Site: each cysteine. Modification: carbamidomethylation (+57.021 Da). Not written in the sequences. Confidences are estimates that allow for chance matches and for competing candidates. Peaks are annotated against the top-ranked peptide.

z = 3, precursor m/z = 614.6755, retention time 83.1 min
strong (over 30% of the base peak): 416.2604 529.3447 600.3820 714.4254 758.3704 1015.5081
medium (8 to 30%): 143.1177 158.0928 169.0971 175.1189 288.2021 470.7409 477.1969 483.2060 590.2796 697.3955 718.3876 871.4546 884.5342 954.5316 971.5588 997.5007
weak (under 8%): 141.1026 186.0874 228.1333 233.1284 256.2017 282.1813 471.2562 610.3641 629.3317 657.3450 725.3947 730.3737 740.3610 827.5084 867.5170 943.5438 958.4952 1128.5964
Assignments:
mz,ion
714.4254,y6
529.3447,y4
600.3820,y5
758.3704,b7
1015.5081,b10
416.2604,y3
971.5588,y9
884.5342,y8
697.3955,y6-NH3
175.1189,y1
169.0971,b2
871.4546,b8
997.5007,b10-H2O
477.1969,internal-PYSE
288.2021,y2
590.2796,internal-PYSEI
954.5316,y9-NH3
158.0928,y1-NH3
471.2562,internal-PLPY
1128.5964,b11
740.3610,b7-H2O
141.1026,a2
827.5084,y7
282.1813,b3
730.3737,a7
186.0874,internal-NA
629.3317,b6
958.4952,b9
228.1333,internal-LN
Best candidate: APLPYSEISGLNALQLR
How sure: 0.99
Modifications: none | Formula: C83H136N22O25 | Calculated monoisotopic mass: 1841.0047 Da | Share of listed intensity explained: 83% | From protein: GPI-anchor transamidase component PIGS (Pigs, Q5XI31) | Observed mass: 1841.005 Da

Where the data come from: Material from Rattus norvegicus was analysed. Peptides were produced with trypsin as the protease. The mass spectrometer used was Orbitrap Fusion, with HCD as the fragmentation method.